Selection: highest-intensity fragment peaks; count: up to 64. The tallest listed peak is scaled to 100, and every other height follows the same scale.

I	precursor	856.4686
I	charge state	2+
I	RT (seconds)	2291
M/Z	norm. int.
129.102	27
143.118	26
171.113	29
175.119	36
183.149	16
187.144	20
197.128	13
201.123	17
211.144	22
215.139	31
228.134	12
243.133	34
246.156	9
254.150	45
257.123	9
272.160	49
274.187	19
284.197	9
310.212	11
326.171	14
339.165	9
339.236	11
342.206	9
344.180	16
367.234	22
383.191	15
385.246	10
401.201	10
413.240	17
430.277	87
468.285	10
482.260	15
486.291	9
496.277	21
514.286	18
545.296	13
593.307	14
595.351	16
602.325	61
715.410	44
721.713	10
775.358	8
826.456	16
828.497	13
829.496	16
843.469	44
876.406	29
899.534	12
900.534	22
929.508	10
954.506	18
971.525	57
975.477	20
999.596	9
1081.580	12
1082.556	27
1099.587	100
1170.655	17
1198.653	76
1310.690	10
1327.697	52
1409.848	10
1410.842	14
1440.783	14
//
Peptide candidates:
* GLTLEVQQQLGDGVVR (99%)
Modifications: none | Elemental formula: C73H126N22O25 | Theoretical neutral mass: 1710.9264 Da | Error: -2.2 ppm | Intensity explained: 69% | Backbone bonds with an ion: 12 of 15 | Precursor neutral mass: 1710.923 Da | Stretches of unproven order: G1-L2, G11-D12, G13-V14
Identified fragments: 143.118 a2; 171.113 b2; 175.119 y1; 187.144 int LT-CO; 197.128 int LT-H2O; 215.139 int LT; 228.134 int VQ; 243.133 int LE; 254.150 b3-H2O; 257.123 int QQ; 272.160 b3; 274.187 y2; 326.171 int TLE-H2O; 344.180 int TLE; 367.234 b4-H2O; 385.246 b4; 430.277 y4; 486.291 a5; 496.277 b5-H2O; 514.286 b5; 602.325 y6; 715.410 y7; 843.469 y8; 954.506 y9-NH3; 971.525 y9; 1081.580 y10-H2O; 1082.556 y10-NH3; 1099.587 y10; 1198.653 y11; 1327.697 y12; 1440.783 y13

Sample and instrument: Proteolysis was carried out with trypsin. The mass spectrometer used for acquisition was Q Exactive.